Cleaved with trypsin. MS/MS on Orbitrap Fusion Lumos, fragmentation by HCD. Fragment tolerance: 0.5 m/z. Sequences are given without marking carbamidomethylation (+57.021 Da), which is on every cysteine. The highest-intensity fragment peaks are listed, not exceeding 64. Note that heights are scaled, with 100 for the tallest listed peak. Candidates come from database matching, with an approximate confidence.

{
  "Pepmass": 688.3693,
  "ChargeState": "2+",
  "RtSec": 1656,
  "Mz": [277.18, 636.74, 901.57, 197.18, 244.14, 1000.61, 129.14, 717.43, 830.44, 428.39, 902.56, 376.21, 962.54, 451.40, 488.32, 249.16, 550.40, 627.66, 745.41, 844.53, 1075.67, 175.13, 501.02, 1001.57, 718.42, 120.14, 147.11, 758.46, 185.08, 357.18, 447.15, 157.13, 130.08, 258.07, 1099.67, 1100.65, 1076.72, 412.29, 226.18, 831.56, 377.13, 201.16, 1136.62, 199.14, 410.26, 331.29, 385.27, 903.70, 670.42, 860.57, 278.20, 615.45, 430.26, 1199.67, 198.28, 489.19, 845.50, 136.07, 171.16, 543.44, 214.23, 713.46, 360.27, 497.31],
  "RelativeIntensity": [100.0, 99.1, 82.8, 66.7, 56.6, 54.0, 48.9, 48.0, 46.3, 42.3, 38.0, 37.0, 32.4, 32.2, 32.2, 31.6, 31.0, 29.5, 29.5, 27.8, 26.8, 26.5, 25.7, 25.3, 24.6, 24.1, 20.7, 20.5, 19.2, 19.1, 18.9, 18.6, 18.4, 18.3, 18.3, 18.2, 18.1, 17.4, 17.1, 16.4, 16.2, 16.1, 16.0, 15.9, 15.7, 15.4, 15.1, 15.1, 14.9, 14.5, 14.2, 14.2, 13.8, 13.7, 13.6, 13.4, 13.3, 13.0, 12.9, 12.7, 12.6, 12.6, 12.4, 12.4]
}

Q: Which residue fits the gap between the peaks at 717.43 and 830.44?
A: Subtraction gives 113.01, which matches the residue mass of leucine or isoleucine (L/I) (113.08).

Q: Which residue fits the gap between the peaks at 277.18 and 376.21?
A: Delta = 99.03; match: valine (V) (residue mass 99.07).

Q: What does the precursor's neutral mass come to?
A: 1374.724 Da [(m/z − 1.00728) × 2].

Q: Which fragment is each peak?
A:
b2	277.18
y8	901.57
y9	1000.61
y6	717.43
y7	830.44
y8 M+1	902.56
b3	376.21
y8++	451.40
y4	488.32
a2	249.16
y10++	550.40
a7	745.41
y1	175.13
y9++	501.02
y9 M+1	1001.57
y6 M+1	718.42
y1-H2O	157.13
y10	1099.67
y7 M+1	831.56
y4 M+1	489.19
y3	360.27

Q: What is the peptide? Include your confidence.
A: FEVVAINDKGQR (0.99)

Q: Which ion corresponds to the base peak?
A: The peak at m/z 277.18 belongs to b2, i.e. the first 2 residues (FE), charge 1+.

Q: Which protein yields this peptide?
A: Uncharacterized protein (A0A913Y3E8), residues 652 to 663.

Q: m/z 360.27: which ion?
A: The annotation at m/z 360.27 is y3, which stands for the last 3 residues (GQR), charge 1+.

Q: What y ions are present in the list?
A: y1, y3, y4, y6, y7, y8, y9 and y10.